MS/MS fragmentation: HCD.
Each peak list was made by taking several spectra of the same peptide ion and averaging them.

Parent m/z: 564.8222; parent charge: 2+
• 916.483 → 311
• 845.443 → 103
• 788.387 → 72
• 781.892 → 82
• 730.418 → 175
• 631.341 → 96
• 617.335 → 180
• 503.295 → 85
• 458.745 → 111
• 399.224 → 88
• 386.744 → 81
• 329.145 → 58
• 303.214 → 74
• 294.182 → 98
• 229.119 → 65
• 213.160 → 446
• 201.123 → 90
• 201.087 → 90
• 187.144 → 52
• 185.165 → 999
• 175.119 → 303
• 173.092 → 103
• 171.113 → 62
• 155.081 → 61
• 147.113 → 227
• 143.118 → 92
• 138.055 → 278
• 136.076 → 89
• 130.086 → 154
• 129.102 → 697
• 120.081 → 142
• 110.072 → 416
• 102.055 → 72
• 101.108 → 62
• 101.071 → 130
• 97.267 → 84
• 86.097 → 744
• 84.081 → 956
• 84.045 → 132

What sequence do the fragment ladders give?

Converting the precursor at m/z 564.8222 (2+) to neutral mass gives 1127.630 Da.

The y series goes from the C-terminus, and its starting value is water plus a proton (19.018):
y1 147.113: +128.095 = K
y2 303.214: +156.101 = R
y4 503.295: +200.081 = tentatively A + E, or C + P, order unknown
y5 617.335: +114.040 = N
y6 730.418: +113.083 = L/I
y7 845.443: +115.025 = D
y8 916.483: +71.040 = A
The gap from the last y ion to the whole peptide (MH+) is 212.15, which corresponds to tentatively L/I + V, order unknown

b ladder from the N-terminus, baseline proton = 1.007:
b2 213.160: +212.153 = tentatively L/I + V, order unknown
b ion 399.224: +186.064 = tentatively W, or A + D, or E + G, order unknown

So far the sequence reads <gap 212.153>ADLN<gap 200.081>RK, with masses in place of the unread parts. L = Leu or Ile.

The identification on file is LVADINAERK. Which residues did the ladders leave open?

LV accounts for the 212.153 gap (calc. 212.152).
AE accounts for the 200.081 gap (calc. 200.080).
The peptide's calculated mass is 1127.630 Da.

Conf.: 0.99
Fragment ions:
147.11 → y1
303.21 → y2
503.30 → y4
617.34 → y5
730.42 → y6
845.44 → y7
916.48 → y8
458.75 → y8++
213.16 → b2
399.22 → b4
129.10 → y1-H2O
130.09 → y1-NH3
185.17 → a2
143.12 → VA-CO internal
171.11 → VA internal
173.09 → AE-CO internal
201.09 → AE internal
201.12 → DI-CO internal
229.12 → DI internal
84.05 → imm E-H2O
84.08 → imm K-NH3
86.10 → imm L/I
101.11 → imm K
102.06 → imm E